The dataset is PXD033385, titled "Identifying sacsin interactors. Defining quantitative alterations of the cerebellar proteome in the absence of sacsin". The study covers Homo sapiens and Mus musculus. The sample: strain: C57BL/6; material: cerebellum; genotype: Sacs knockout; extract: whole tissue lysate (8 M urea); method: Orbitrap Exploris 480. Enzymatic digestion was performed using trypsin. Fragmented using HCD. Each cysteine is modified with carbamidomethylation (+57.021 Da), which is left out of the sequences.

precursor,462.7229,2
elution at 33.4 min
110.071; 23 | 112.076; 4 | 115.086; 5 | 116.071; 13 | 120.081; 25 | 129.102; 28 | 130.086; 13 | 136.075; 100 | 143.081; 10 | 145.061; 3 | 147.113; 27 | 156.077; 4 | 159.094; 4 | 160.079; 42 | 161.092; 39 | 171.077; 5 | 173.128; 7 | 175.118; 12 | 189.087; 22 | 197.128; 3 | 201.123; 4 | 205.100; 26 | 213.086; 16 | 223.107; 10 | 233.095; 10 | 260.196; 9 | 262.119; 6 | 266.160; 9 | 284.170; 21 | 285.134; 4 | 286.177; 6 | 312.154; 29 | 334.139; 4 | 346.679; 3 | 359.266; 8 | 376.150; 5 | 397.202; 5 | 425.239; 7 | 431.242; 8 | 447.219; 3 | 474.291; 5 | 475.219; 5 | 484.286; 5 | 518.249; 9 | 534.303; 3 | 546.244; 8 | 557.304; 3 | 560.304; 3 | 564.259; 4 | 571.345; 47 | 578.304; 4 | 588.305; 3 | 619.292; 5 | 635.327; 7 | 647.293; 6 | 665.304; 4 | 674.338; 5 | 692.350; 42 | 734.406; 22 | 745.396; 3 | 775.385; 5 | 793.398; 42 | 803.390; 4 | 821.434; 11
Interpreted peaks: 110.071 -> imm. H, 120.081 -> imm. F, 129.102 -> y1-H2O, 130.086 -> y1-NH3, 147.113 -> y1, 205.100 -> a2, 233.095 -> b2, 262.119 -> a3, 266.160 -> y2-H2O, 284.170 -> y2, 346.679 -> y6 2+, 397.202 -> y7 2+, 431.242 -> y3, 578.304 -> y4, 635.327 -> y5, 692.350 -> y6, 775.385 -> y7-H2O, 793.398 -> y7
Putative IDs:
  MTGGFFHK 99%
Precursor error: -1.2 ppm
Bond coverage: 7 of 7
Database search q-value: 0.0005
Termini: one end was not made by the enzyme